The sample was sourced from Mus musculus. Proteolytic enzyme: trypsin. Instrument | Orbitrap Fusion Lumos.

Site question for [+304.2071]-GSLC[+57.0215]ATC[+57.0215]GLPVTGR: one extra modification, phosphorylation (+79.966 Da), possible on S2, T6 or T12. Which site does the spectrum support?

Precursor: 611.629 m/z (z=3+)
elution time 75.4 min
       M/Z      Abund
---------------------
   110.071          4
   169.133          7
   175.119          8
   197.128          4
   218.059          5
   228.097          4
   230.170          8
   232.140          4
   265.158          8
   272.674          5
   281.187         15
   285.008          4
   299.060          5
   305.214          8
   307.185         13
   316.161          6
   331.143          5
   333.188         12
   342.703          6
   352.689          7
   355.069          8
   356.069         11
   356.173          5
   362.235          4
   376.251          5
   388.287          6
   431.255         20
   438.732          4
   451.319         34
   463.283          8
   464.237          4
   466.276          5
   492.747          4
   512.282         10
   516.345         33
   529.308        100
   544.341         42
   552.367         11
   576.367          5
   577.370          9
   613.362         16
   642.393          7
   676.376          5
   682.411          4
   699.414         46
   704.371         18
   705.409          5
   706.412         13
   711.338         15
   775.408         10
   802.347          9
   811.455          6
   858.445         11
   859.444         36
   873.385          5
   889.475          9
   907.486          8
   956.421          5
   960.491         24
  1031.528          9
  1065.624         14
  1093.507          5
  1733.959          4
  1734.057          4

S2 is the site: [+304.2071]-GS[+79.9663]LC[+57.0215]ATC[+57.0215]GLPVTGR. The site that agrees with b_4 at 802.347, y_9 at 960.491 and y_10 at 1031.528 is S2 and not T6. ion(s): y_5 at 529.308, y_7 at 699.414 and y_8 at 859.444 | fits: S2 | does not fit: T12.

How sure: very high, 99%
Fragment ions:
| m/z | ion |
|---|---|
| 169.133 | int PV-CO |
| 175.119 | y_1 |
| 197.128 | int PV |
| 218.059 | int C[+57.0215]G |
| 232.140 | y_2 |
| 265.158 | y_5++ |
| 305.214 | tag ion |
| 316.161 | y_3-NH3 |
| 331.143 | int C[+57.0215]GL |
| 333.188 | y_3 |
| 362.235 | b_1 |
| 431.255 | b_2-H3PO4 |
| 512.282 | y_5-NH3 |
| 529.308 | y_5 |
| 544.341 | b_3-H3PO4 |
| 642.393 | y_6 |
| 699.414 | y_7 |
| 704.371 | b_4-H3PO4 |
| 775.408 | b_5-H3PO4 |
| 802.347 | b_4 |
| 859.444 | y_8 |
| 873.385 | b_5 |
| 956.421 | b_6-H2O |
| 960.491 | y_9 |
| 1031.528 | y_10 |
| 1093.507 | b_8-H3PO4 |